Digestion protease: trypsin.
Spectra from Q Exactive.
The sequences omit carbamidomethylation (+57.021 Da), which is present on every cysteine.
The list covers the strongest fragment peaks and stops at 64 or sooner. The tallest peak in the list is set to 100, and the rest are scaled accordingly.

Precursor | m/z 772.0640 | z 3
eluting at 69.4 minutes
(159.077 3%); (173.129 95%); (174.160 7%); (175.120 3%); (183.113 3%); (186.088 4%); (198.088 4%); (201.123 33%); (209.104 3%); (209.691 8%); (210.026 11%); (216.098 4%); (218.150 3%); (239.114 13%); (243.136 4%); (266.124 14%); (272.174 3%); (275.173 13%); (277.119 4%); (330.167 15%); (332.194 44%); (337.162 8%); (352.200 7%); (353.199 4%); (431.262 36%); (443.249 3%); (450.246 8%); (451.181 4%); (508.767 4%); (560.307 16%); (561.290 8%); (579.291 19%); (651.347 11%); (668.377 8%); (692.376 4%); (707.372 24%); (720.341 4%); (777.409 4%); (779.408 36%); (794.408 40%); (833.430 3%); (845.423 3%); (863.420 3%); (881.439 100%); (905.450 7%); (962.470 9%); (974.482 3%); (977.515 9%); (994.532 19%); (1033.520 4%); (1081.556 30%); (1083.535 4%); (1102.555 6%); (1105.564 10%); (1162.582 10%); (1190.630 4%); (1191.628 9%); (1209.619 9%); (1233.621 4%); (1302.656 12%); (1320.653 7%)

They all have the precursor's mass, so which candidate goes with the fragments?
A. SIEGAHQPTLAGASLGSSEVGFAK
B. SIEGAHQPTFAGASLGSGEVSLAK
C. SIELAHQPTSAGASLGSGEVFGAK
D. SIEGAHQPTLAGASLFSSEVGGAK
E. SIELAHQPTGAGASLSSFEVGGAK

E, i.e. SIELAHQPTGAGASLSSFEVGGAK.

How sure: confident, 99%
Peak assignments: y9 881.439, a2 173.129, y4 332.194, y8 794.408, b7 779.408, y5 431.262, b2 201.123, y11 1081.556, y7 707.372, y10 994.532, y6 560.307, b3 330.167, int(HQ) 266.124, y3 275.173, b14-H2O 1302.656, b6 651.347, b11 1105.564, b12 1162.582, b9 977.515, y13 1209.619, int(AHQ) 337.162, int(LAHQ) 450.246, b14 1320.653, int(GAG) 186.088, b13 1233.621, int(FE) 277.119, b10-H2O 2+ 508.767, int(SSFE) 451.181, int(GAS-H2O) 198.088, int(IE) 243.136, int(GAS) 216.098, y9-H2O 863.420, y2 218.150, b4 443.249, int(TG) 159.077, int(AH) 209.104, b2-H2O 183.113